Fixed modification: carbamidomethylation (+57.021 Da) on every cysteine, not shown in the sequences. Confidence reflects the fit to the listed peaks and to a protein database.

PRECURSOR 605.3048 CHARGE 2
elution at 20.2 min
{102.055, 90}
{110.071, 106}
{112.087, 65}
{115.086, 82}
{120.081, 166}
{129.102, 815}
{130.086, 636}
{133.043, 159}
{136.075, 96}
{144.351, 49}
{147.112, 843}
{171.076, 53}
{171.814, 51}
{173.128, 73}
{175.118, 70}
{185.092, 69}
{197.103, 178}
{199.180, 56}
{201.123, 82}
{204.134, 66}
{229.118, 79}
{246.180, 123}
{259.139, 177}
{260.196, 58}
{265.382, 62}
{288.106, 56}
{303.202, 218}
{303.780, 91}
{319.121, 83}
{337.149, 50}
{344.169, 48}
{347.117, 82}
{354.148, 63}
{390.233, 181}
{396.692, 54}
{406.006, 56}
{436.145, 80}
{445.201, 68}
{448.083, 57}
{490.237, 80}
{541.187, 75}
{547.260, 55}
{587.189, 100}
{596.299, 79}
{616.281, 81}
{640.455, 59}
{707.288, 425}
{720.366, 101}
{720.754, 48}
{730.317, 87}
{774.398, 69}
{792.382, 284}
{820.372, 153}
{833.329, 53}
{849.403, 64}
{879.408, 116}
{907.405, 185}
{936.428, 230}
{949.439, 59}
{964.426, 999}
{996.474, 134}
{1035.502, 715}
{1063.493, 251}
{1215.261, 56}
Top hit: GRFEGCISGVK
Confidence: 0.99
Formula: C51H84N16O16S | Monoisotopic mass: 1208.5972 Da | Mass error: -1.8 ppm | Matched intensity: 76% | Bond coverage: 9 of 10 | Measured neutral mass: 1208.595 Da
Peak annotations:
- 147.11: y1
- 246.18: y2
- 303.20: y3
- 390.23: y4
- 720.37: y7
- 849.40: y8
- 996.47: y9
- 490.24: b4
- 547.26: b5
- 707.29: b6
- 354.15: b6²⁺
- 820.37: b7
- 907.41: b8
- 964.43: b9
- 1063.49: b10
- 129.10: y1-H2O
- 130.09: y1-NH3
- 197.10: b2-NH3
- 344.17: b3-NH3
- 445.20: b8-H2O²⁺
- 792.38: a7
- 879.41: a8
- 936.43: a9
- 1035.50: a10
- 596.30: precursor-H2O²⁺
- 173.13: IS-CO internal
- 201.12: IS internal
- 102.06: E immonium
- 112.09: R-NH3 immonium
- 120.08: F immonium
- 133.04: C(cam) immonium

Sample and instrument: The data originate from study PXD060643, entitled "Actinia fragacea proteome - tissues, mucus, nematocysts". Organism of origin: Actinia fragacea. Sample details: extract: SDT buffer protein extract, trypsin digest. Protease for the digest: trypsin. The measurements used Q Exactive HF as the mass spectrometer and HCD for fragmentation.